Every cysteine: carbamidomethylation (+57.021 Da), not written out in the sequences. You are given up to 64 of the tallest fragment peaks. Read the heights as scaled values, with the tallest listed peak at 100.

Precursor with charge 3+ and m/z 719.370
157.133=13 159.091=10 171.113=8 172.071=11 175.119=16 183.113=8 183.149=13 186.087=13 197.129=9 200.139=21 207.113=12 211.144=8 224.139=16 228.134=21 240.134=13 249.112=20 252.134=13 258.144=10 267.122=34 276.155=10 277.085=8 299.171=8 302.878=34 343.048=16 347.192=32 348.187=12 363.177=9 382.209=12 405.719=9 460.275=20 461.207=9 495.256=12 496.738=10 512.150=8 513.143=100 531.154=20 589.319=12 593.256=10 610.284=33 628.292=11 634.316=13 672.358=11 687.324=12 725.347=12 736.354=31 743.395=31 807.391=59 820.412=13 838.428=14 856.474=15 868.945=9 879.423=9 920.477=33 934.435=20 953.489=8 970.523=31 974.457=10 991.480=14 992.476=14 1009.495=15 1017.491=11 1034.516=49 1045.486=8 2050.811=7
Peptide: [Acetyl]-LNKDDPIGNINLAM[Oxidation]EIAEK
Certainty: 0.85
Runners-up: none
Elemental formula: C92H154N24O33S
Explained intensity: 50%
Bond coverage: 12 of 18
From protein: Alpha-actinin-2 (Actn2, Q9JI91)
Species: Mus musculus
Precursor neutral mass: 2155.088 Da
Order not fixed by the main ion series: L1-D5, G8-N9, E18-K19
Peak annotations: 276.155 y2+ | 347.192 y3+ | 460.275 y4+ | 589.319 y5+ | 736.354 y6+ | 807.391 y7+ | 920.477 y8+ | 1034.516 y9+ | 628.292 b5+ | 725.347 b6+ | 363.177 b6++ | 838.428 b7+ | 1009.495 b9+ | 258.144 y2-H2O+ | 672.358 y6-CH4SO+ | 743.395 y7-CH4SO+ | 856.474 y8-CH4SO+ | 970.523 y9-CH4SO+ | 1017.491 y9-NH3+ | 252.134 b2-H2O+ | 495.256 b4-H2O+ | 610.284 b5-H2O+ | 820.412 b7-H2O+ | 991.480 b9-H2O+ | 992.476 b9-NH3+ | 496.738 b9-NH3++ | 299.171 int NLA | 382.209 int PIGN | 461.207 int LAM[Oxidation]E

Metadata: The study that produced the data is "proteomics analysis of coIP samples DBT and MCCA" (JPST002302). Sample source (organism): Mus musculus. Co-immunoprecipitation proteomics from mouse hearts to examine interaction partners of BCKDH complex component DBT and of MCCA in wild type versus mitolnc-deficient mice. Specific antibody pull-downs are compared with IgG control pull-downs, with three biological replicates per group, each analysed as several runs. Sample conditions: treatment: IgG control pull-down. Digested with trypsin. Tandem mass spectra were obtained on Q Exactive by means of HCD fragmentation.